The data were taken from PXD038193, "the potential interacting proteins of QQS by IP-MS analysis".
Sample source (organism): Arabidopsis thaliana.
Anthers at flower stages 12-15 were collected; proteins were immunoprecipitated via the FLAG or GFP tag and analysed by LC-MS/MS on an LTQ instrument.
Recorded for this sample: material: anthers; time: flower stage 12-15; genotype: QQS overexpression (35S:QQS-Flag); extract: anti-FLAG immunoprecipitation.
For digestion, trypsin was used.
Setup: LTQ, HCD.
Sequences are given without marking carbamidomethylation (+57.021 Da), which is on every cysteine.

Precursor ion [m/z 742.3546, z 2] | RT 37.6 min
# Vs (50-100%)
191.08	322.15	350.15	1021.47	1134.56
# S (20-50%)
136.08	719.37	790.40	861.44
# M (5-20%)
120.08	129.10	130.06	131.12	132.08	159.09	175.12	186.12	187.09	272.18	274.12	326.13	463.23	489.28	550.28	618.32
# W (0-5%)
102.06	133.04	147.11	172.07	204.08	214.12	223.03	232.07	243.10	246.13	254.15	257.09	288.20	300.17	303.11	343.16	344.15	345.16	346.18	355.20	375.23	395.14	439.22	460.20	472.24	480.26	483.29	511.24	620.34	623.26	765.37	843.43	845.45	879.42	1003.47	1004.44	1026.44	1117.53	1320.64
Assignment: YWLCAATENSIR [99%]
PTMs: only the fixed ones
Formula: C65H98N18O20S
Calculated monoisotopic mass: 1482.6925 Da
Precursor error: +1.4 ppm
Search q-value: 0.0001
Precursor neutral mass: 1482.695 Da
Stretches of unproven order: none
Fragment annotation: 175.12 [y_1 +R]; 288.20 [y_2 +I]; 375.23 [y_3 +S]; 489.28 [y_4 +N]; 618.32 [y_5 +E]; 719.37 [y_6 +T]; 790.40 [y_7 +A]; 861.44 [y_8 +A]; 1021.47 [y_9 +C]; 511.24 [y_9 2+]; 1134.56 [y_10 +L]; 1320.64 [y_11 +W]; 350.15 [b_2 +YW]; 463.23 [b_3 +L]; 623.26 [b_4 +C]; 843.43 [y_8-H2O]; 1003.47 [y_9-H2O]; 1004.44 [y_9-NH3]; 1117.53 [y_10-NH3]; 322.15 [a_2]; 204.08 [CA-CO internal]; 232.07 [CA internal]; 246.13 [LC-CO internal]; 272.18 [WL-CO internal]; 274.12 [LC internal]; 300.17 [WL internal]; 303.11 [CAA internal]; 345.16 [LCA internal]; 460.20 [WLC internal]; 102.06 [immonium E]; 133.04 [immonium C(cam)]; 136.08 [immonium Y]; 159.09 [immonium W]